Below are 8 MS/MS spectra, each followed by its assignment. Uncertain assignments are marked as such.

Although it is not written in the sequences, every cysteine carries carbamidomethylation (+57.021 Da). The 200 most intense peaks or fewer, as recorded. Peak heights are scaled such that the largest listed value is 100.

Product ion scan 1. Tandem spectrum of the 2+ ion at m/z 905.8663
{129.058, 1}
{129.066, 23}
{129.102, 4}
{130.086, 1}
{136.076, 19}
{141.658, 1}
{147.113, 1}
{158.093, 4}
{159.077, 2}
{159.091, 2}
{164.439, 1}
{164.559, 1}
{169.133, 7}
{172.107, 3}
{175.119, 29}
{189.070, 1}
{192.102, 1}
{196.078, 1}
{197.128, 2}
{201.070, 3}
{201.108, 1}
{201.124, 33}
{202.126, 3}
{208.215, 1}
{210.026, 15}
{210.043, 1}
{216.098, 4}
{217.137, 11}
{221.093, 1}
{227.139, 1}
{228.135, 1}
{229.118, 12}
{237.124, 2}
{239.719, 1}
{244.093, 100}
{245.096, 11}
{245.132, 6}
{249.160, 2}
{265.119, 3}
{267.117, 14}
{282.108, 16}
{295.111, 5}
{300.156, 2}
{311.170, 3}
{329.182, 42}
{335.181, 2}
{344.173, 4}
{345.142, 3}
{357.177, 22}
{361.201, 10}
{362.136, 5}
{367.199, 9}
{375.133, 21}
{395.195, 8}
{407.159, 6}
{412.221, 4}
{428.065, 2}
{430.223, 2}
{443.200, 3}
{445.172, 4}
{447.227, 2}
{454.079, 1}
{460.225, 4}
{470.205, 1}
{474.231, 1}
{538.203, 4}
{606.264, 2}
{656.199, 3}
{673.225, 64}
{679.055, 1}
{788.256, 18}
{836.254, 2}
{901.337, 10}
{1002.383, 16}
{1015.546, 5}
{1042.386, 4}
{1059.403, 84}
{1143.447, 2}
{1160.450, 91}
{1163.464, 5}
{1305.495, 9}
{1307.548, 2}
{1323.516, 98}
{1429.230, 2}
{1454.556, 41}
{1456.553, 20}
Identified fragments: no ion series assigned
First choice: none found

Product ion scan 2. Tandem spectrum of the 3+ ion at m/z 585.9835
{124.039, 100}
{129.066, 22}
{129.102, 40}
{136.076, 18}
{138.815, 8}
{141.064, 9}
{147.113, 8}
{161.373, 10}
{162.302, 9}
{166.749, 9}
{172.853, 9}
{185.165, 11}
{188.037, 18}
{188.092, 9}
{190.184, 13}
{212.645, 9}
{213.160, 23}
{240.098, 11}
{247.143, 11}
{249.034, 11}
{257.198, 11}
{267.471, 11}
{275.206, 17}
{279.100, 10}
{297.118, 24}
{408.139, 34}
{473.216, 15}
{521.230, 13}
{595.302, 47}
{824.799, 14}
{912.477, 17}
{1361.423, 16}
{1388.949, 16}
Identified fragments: no ion series assigned
First choice: unidentified

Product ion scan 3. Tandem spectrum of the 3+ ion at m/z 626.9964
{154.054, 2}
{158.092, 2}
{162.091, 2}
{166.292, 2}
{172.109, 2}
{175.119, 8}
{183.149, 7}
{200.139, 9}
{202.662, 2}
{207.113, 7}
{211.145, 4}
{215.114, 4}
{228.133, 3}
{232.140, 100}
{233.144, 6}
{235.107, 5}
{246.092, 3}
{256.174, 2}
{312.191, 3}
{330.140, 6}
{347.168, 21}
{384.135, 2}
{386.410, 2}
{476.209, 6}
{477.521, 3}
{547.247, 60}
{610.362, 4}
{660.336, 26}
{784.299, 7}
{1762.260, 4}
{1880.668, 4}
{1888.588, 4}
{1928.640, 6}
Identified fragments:
y1-NH3	158.092
y1	175.119
b2	200.139
y2-NH3	215.114
int. NL	228.133
y2	232.140
y2 isotope	233.144
y3-NH3	330.140
y3	347.168
b6-NH3	610.362
First choice: KAADKLIQNLDANHDGR 65%

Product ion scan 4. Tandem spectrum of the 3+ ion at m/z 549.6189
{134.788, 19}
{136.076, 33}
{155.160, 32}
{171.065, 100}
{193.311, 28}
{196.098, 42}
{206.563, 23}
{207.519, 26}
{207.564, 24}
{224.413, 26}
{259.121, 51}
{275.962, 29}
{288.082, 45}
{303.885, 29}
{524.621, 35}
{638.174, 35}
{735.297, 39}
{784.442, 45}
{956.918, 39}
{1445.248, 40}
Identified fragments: no ion series assigned
First choice: no confident match

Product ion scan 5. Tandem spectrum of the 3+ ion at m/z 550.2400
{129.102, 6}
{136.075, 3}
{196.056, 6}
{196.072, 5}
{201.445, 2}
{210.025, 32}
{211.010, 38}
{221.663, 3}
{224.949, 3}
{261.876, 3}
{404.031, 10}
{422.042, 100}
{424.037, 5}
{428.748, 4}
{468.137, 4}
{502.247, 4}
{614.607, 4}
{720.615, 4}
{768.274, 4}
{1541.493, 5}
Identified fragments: no ion series assigned
First choice: not identified

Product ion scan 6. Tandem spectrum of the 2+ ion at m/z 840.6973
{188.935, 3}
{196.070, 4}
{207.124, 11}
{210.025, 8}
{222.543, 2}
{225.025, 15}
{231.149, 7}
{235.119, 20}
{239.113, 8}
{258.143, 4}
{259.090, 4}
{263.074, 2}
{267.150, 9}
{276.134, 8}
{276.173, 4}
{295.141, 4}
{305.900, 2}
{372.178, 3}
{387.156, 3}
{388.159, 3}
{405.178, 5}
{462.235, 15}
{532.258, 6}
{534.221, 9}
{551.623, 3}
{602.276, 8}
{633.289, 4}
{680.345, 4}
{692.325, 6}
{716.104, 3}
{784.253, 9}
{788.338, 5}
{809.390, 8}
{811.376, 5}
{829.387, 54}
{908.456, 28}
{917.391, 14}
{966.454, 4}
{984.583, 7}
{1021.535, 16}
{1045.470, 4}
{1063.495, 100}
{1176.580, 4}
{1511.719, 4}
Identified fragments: no ion series assigned
First choice: not identified

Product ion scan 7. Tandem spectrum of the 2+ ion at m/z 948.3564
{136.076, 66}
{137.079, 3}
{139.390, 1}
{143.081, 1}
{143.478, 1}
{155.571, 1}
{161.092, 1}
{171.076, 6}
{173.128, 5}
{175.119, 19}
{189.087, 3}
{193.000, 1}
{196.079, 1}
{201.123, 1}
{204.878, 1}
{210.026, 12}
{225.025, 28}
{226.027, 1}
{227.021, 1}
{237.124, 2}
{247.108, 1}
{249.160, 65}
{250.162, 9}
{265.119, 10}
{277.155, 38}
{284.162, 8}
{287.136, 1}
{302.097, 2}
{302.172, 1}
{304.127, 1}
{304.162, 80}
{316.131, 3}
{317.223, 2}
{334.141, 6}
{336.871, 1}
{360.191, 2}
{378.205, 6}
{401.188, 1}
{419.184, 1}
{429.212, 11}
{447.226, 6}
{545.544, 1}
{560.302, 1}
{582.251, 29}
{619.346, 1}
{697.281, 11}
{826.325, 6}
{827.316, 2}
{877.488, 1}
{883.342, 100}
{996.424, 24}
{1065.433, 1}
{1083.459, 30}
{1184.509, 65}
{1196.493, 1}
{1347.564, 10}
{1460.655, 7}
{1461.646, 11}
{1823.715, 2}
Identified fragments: no ion series assigned
First choice: none found

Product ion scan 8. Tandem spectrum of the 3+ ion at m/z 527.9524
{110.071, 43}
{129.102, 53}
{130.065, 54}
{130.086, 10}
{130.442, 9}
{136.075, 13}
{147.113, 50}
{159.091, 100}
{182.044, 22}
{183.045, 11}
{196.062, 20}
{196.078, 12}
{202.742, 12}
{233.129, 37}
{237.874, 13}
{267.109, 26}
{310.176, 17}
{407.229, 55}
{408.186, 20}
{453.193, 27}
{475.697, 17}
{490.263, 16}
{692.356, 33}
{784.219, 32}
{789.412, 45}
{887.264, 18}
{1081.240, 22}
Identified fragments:
H immonium	110.071
y1-H2O	129.102
y1-NH3	130.086
Y immonium	136.075
y1	147.113
W immonium	159.091
int. HE	267.109
y2	310.176
y3	407.229
y4-H2O	490.263
y6	692.356
y7	789.412
First choice: KIHEWVPPSTPYK 90%

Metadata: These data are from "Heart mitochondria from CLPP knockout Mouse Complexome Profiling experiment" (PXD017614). Derived from Mus musculus. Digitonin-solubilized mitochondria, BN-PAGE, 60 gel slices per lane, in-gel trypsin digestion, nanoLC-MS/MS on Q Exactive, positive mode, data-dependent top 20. Proteins were cut into peptides with trypsin. The instrument used was Q Exactive. Processing: isotope clusters collapsed and converted to charge 1; other peaks left as measured.